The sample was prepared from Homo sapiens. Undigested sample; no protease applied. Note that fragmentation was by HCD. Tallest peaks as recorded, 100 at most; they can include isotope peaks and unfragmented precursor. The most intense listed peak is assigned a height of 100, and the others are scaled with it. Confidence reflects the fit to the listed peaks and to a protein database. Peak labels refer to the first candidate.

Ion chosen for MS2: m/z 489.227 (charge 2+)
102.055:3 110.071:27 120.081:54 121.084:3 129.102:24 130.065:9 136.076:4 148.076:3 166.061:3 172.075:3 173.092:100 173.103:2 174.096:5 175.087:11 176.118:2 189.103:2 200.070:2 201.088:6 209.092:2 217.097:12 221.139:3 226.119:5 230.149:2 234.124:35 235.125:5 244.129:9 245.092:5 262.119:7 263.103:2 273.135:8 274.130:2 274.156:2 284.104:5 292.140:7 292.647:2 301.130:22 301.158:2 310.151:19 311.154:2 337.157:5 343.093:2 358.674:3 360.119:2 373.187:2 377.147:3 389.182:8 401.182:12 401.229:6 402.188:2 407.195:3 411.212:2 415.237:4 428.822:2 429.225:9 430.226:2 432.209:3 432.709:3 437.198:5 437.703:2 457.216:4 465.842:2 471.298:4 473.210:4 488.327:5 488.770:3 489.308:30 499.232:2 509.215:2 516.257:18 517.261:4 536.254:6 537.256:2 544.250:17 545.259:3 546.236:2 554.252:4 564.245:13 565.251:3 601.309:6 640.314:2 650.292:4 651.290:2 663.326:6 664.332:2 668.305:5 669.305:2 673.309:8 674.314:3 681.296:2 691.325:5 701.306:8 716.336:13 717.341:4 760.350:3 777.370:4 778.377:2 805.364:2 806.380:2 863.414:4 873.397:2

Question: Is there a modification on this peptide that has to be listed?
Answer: No, nothing to report.

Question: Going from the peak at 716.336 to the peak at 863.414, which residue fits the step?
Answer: A residue mass of 147.068, that of phenylalanine (F), matches the observed gap of 147.078.

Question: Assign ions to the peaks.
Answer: 173.092 [y2 +PG] | 310.151 [y3 +H] | 473.210 [y4 +Y] | 601.309 [y5 +K] | 301.158 [y5++] | 716.336 [y6 +D] | 358.674 [y6++] | 863.414 [y7 +F] | 432.209 [y7++] | 262.119 [b2 +NF] | 377.147 [b3 +D] | 668.305 [b5 +KY] | 805.364 [b6 +H] | 292.140 [y3-H2O] | 292.647 [y5-NH3++] | 245.092 [b2-NH3] | 360.119 [b3-NH3] | 650.292 [b5-H2O] | 234.124 [a2] | 640.314 [a5] | 777.370 [a6] | 244.129 [int(DK)] | 263.103 [int(FD)] | 273.135 [int(YH-CO)] | 301.130 [int(YH)] | 407.195 [int(DKY)] | 429.225 [int(KYH)] | 544.250 [int(DKYH)] | 110.071 [immonium H] | 120.081 [immonium F] | 136.076 [immonium Y] | 121.084 [immonium F isotope] | 174.096 [y2 isotope] | 235.125 [a2 isotope] | 311.154 [y3 isotope] | 430.226 [int(KYH) isotope] | 432.709 [y7++ isotope] | 545.259 [int(DKYH) isotope] | 651.290 [b5-H2O isotope] | 669.305 [b5 isotope] | 717.341 [y6 isotope] | 778.377 [a6 isotope]

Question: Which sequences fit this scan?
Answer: NFDKYHPG (99%)

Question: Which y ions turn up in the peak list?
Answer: y2, y3, y4, y5, y6 and y7.

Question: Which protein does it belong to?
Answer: Large ribosomal subunit protein uL15 (RPL27A, P46776), residues 44 to 51.

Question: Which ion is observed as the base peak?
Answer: The ion y2 accounts for m/z 173.092: the last 2 residues (PG), charge 1+.